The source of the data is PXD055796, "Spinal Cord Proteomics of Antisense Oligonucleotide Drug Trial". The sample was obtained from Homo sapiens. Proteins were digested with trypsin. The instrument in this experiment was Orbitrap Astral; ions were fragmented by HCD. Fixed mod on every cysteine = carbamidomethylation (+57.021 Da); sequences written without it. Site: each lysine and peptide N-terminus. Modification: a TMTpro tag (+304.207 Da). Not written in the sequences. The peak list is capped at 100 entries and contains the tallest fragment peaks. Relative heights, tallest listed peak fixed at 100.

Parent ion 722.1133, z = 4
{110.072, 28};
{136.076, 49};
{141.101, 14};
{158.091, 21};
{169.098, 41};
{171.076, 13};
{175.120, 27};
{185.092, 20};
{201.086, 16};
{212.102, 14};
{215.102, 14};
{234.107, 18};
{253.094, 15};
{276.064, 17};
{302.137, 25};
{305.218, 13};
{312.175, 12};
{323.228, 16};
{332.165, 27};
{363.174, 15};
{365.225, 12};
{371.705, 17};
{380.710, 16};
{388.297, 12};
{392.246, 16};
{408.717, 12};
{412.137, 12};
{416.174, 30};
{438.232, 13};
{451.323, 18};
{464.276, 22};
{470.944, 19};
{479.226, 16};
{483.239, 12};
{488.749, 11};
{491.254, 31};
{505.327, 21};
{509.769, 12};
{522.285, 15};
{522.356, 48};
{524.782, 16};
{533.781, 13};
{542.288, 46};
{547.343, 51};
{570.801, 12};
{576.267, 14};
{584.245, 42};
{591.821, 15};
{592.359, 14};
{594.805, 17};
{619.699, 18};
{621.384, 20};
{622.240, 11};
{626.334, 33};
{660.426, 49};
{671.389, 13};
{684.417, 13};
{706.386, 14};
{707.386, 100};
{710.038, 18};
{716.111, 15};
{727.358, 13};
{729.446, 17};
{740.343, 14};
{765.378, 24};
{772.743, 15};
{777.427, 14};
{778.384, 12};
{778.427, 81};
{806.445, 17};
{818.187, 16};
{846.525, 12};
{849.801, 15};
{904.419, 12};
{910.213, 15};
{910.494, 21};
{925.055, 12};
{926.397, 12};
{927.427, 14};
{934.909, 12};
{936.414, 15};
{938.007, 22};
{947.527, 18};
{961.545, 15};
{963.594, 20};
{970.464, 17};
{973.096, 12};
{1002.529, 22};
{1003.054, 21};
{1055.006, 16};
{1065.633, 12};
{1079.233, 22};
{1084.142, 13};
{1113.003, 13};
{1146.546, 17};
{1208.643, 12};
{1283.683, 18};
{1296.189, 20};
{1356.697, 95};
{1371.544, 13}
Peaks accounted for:
ion	m/z
y1 +R	175.120
y2 +H	312.175
y5 +QVS	626.334
y9	1146.546
y11 +PL	1356.697
y16^2+	970.464
b1 +S	392.246
b2 +I	505.327
b3 +S	592.359
b4 +D	707.386
b5 +A	778.427
b12^2+	765.378
y1-17	158.091
y8-18^2+	483.239
y12-18^2+	727.358
internal PAYHD	584.245
immonium H	110.072
immonium Y	136.076
Sequences that fit:
* SISDAPAPAYHDPLYLEDQVSHR - high
Modified residues: only the fixed ones
Elemental formula: C122[13C]7H194N32[15N]2O41
Error: -2.6 ppm
Cleavages seen: 11 of 22
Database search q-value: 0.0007
Stretches of unproven order: P6-A7, P8-D12, P13-L14, Y15-D18, Q19-S21